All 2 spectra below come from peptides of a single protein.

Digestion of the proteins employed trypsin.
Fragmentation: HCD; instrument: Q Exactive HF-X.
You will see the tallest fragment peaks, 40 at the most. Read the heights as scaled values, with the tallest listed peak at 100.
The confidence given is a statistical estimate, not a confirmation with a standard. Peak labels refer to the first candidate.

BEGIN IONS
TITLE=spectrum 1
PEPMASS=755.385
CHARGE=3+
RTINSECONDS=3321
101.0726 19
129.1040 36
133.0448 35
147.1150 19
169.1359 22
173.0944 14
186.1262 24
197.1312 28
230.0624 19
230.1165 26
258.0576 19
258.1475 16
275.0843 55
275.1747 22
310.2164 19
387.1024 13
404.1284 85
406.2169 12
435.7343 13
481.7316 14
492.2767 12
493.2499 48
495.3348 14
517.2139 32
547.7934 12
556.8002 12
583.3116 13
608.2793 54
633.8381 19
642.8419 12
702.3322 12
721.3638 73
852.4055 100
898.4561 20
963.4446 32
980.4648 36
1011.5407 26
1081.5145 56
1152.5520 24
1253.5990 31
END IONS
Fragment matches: 147.1150 y1 +K, 275.1747 y2 +Q, 406.2169 y3 +M, 493.2499 y4 +S, 608.2793 y5 +D, 721.3638 y6 +L, 852.4055 y7 +M, 980.4648 y8 +Q, 1081.5145 y9 +T, 1152.5520 y10 +A, 1253.5990 y11 +T, 275.0843 b2 +C[+57.0215]N, 404.1284 b3 +E, 517.2139 b4 +L, 702.3322 b6 +GK, 898.4561 b8 +PV, 1011.5407 b9 +I, 556.8002 b10^2 +T, 642.8419 b12^2 +AT, 129.1040 y1-H2O, 258.1475 y2-NH3, 963.4446 y8-NH3, 481.7316 y8-H2O^2, 258.0576 b2-NH3, 387.1024 b3-NH3, 547.7934 b10-H2O^2, 583.3116 b11-H2O^2, 633.8381 b12-H2O^2, 133.0448 a1, 169.1359 internal PV-CO, 173.0944 internal TA, 186.1262 internal GK, 197.1312 internal PV, 230.1165 internal TQ, 310.2164 internal PVI, 101.0726 Imm-Q
Best hit: C[+57.0215]NELGKPVITATQMLDSMQK
Confidence: very strong, 99%

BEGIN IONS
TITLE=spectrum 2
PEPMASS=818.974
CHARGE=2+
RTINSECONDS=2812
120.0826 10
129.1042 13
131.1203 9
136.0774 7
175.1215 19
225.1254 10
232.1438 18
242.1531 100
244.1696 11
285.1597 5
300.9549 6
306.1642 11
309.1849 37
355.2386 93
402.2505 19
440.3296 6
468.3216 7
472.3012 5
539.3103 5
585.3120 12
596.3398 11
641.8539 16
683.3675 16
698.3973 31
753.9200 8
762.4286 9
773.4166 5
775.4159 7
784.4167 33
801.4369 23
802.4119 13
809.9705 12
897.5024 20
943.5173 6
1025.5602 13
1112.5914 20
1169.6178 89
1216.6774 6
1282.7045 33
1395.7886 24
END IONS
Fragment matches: 175.1215 y1 +R, 232.1438 y2 +G, 402.2505 y4 +GI, 539.3103 y5 +H, 596.3398 y6 +G, 683.3675 y7 +S, 784.4167 y8 +T, 897.5024 y9 +L, 1025.5602 y10 +Q, 1112.5914 y11 +S, 1169.6178 y12 +G, 585.3120 y12^2, 1282.7045 y13 +I, 641.8539 y13^2, 1395.7886 y14 +L, 698.3973 y14^2, 762.4286 y15^2 +Q, 242.1531 b2 +IQ, 355.2386 b3 +L, 468.3216 b4 +I, 753.9200 y15-NH3^2, 225.1254 b2-NH3, 440.3296 a4, 809.9705 parent-H2O^2
Best hit: IQLIGSQLTSGHGIGR
Confidence: very strong, 99%

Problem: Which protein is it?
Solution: Pyruvate kinase (pyk, A0AAW9JYQ7, Carnobacterium maltaromaticum).

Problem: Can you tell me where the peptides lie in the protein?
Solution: CNELGKPVITATQMLDSMQK (267-286), IQLIGSQLTSGHGIGR (469-484).

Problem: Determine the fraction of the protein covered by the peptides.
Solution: 36/585 residues (6%).